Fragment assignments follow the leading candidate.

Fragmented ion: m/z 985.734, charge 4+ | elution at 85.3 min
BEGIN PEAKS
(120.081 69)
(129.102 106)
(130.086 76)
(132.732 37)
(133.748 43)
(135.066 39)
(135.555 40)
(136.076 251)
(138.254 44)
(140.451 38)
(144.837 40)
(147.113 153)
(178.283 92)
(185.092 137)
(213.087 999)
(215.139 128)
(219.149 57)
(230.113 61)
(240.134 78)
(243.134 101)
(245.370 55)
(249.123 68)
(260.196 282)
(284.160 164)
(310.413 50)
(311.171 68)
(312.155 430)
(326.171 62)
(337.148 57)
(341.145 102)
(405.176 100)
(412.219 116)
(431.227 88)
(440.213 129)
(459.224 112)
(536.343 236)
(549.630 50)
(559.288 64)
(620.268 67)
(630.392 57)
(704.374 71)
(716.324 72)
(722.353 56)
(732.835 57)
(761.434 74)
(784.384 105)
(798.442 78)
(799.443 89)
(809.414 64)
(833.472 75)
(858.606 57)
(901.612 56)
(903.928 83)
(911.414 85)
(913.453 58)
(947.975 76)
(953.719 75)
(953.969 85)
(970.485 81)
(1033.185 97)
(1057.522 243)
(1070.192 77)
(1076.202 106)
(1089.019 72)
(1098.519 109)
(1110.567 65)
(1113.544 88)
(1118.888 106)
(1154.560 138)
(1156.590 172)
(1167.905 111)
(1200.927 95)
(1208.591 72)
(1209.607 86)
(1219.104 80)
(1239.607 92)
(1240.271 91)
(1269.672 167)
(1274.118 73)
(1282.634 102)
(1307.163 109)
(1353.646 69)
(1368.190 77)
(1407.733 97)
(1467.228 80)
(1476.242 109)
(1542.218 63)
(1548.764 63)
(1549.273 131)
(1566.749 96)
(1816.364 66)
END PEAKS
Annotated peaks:
* 147.113 = y_1 +K
* 260.196 = y_2 +L
* 536.343 = y_4 +YL
* 798.442 = y_6 +FD
* 970.485 = y_8 +GD
* 1057.522 = y_9 +S
* 1156.590 = y_10 +V
* 1269.672 = y_11 +L
* 1566.749 = y_13 +C[Carbamidomethyl]H
* 1154.560 = y_19²⁺
* 1282.634 = y_21²⁺ +QK
* 1548.764 = y_26²⁺
* 953.719 = y_32⁴⁺
* 341.145 = b_4
* 440.213 = b_5 +V
* 716.324 = b_7 +FE
* 129.102 = y_1-H2O
* 130.086 = y_1-NH3
* 903.928 = y_15-NH3²⁺
* 1089.019 = y_18-H2O²⁺
* 1209.607 = y_20-H2O²⁺
* 1274.118 = y_21-NH3²⁺
* 412.219 = a_5
* 312.155 = int. PDV
* 405.176 = int. FEQ
* 459.224 = int. PDVF
* 120.081 = imm(F)
* 136.076 = imm(Y)
* 953.969 = y_32⁴⁺ 13C
* 1549.273 = y_26²⁺ 13C
Candidate sequences:
* GAPDVFEQFNTAVQKLEEIQEC[Carbamidomethyl]HLVSGDFDYLLK	0.90
Modifications: carbamidomethylation on C22; Intensity explained: 42%; Bond coverage: 16 of 33; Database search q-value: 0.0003; Measured neutral mass: 3938.907 Da; Residues whose order the peaks leave open: G1-A2, P3-D4, F6-E7, F9-V13, Q14-K15, L16-E21, C22-H23, G27-D28, F29-D30, Y31-L32

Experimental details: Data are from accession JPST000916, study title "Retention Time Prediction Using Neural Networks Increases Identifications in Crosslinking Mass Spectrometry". The sample was taken from Escherichia coli. Proteins were proteolysed with trypsin. For these measurements the instrument was Q Exactive.